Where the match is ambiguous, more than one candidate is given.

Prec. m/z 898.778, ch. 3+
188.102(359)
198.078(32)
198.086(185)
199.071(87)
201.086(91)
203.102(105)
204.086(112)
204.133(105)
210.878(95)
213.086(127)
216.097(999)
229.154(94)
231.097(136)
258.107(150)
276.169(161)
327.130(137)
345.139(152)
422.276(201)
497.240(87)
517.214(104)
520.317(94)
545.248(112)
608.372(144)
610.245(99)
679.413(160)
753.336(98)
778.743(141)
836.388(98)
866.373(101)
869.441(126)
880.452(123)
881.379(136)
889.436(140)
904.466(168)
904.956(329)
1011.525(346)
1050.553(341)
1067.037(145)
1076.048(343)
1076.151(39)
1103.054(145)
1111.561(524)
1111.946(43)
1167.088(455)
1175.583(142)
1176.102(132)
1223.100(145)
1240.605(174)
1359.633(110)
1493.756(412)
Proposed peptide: NTEQAETLADKSDQLNEQASVFKK 90%
Mods: none
Theoretical neutral mass: 2693.3144 Da
Backbone bonds with an ion: 11 of 23
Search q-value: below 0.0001
Protein: V-SNARE coiled-coil homology domain-containing protein (PTTT1_LOCUS37370, A0A8J9X618)
Species: Phaeodactylum tricornutum
Peaks accounted for:
188.102,a(2)+
198.086,b(2)-H2O+
199.071,b(2)-NH3+
201.086,int AE
203.102,int TE-CO
213.086,int TE-H2O
216.097,b(2)+
231.097,int TE
258.107,int EQ
276.169,int FK
327.130,b(3)-H2O+
345.139,b(3)+
422.276,y(3)+
608.372,y(5)+
679.413,y(6)+
904.466,y(16)++
1011.525,y(18)++
1050.553,y(9)+
1067.037,y(19)-H2O++
1076.048,y(19)++
1103.054,y(20)-NH3++
1111.561,y(20)++
1167.088,y(21)-NH3++
1175.583,y(21)++
1493.756,y(13)+

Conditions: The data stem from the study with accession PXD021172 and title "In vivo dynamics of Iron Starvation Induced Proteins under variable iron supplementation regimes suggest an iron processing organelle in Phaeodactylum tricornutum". The sample is from Phaeodactylum tricornutum. Experimental condition: material: cells. Digested with trypsin. Instrument for these spectra: Q Exactive Plus.